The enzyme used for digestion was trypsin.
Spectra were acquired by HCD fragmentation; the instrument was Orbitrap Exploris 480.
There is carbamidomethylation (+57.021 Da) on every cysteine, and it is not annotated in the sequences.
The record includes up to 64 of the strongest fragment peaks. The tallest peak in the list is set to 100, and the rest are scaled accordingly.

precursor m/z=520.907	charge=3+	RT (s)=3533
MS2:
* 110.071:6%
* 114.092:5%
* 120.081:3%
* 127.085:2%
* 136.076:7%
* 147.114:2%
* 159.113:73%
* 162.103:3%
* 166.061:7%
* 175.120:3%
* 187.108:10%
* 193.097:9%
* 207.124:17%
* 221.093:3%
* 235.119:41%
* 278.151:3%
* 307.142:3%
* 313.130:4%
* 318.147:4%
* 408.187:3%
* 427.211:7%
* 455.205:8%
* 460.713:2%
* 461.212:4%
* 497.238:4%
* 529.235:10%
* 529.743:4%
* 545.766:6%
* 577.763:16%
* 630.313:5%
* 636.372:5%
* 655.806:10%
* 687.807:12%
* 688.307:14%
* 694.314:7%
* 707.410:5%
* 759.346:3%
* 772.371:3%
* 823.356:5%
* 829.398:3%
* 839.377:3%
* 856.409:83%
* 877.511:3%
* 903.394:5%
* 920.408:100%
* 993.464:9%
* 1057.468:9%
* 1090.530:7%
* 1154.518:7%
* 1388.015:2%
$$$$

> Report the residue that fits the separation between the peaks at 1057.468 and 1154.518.
Observed 97.050, residue mass 97.053, matched to proline (P).

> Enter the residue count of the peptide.
The peptide has 12 residues.

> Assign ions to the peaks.
y(1) 175.120; y(4) 694.314; y(5) 823.356; y(6) 920.408; y(6)++ 460.713; y(7) 1057.468; y(7)++ 529.235; y(8) 1154.518; y(8)++ 577.763; y(10)++ 687.807; b(2) 187.108; y(4)-CH4SO 630.313; y(6)-CH4SO 856.409; y(7)-CH4SO 993.464; y(7)-CH4SO++ 497.238; y(8)-CH4SO++ 545.766; y(10)-CH4SO++ 655.806; a(2) 159.113; int(GY-CO) 193.097; int(PH-CO) 207.124; int(GY) 221.093; int(PH) 235.119; int(GYP) 318.147; int(GYPH) 455.205; int(PHPE) 461.212; H immonium 110.071; Y immonium 136.076; y(10)++ isotope 688.307

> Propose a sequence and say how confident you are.
SVGYPHPEWM(ox)WR
Confidence in the match: 99%

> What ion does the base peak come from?
What appears at m/z 920.408 is y(6), namely the last 6 residues (PEWMWR), charge 1+.

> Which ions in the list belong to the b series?
b2.